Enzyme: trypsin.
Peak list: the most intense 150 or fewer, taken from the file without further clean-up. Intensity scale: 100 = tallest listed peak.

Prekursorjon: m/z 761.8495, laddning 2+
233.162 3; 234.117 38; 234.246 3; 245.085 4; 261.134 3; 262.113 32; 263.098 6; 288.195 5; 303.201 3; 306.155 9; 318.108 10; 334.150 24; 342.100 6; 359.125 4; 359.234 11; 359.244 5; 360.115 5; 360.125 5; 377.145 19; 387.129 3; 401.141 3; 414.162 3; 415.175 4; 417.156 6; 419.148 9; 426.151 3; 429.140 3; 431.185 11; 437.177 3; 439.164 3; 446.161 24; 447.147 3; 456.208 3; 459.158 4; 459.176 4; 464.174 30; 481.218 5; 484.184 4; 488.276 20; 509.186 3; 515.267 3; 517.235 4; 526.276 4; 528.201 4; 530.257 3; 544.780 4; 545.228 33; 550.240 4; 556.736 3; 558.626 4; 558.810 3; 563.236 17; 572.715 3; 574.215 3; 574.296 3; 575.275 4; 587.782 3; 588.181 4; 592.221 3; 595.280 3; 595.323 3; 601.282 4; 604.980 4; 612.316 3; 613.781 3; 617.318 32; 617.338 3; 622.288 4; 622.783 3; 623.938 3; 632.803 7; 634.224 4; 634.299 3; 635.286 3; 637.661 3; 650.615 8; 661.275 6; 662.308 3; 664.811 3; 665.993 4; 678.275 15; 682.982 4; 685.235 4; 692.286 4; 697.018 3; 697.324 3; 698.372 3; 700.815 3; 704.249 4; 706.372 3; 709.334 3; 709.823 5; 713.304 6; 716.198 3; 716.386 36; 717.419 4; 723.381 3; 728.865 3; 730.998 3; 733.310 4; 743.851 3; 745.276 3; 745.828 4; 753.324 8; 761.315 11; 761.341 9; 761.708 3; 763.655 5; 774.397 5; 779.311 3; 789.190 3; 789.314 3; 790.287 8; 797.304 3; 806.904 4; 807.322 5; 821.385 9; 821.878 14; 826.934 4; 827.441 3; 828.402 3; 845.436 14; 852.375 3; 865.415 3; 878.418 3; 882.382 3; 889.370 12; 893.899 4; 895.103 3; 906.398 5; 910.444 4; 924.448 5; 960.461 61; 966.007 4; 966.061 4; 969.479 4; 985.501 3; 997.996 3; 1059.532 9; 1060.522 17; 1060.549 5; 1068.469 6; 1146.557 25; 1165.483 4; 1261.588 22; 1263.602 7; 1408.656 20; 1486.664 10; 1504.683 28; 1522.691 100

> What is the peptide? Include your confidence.
NFDSVDEVEEALR (confidence 0.99)

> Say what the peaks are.
| m/z | ion |
|---|---|
| 262.113 | b2 |
| 359.244 | y3 |
| 360.115 | b3-NH3 |
| 377.145 | b3 |
| 446.161 | b4-H2O |
| 447.147 | b4-NH3 |
| 464.174 | b4 |
| 488.276 | y4 |
| 545.228 | b5-H2O |
| 563.236 | b5 |
| 617.318 | y5 |
| 622.288 | y11-H2O++ |
| 678.275 | b6 |
| 698.372 | y6-H2O |
| 716.386 | y6 |
| 789.314 | b7-H2O |
| 790.287 | b7-NH3 |
| 807.322 | b7 |
| 828.402 | y7-NH3 |
| 845.436 | y7 |
| 889.370 | b8-NH3 |
| 906.398 | b8 |
| 960.461 | y8 |
| 1059.532 | y9 |
| 1146.557 | y10 |
| 1261.588 | y11 |
| 1408.656 | y12 |
| 1522.691 | p |

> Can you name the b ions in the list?
b2, b3, b4, b5, b6, b7 and b8.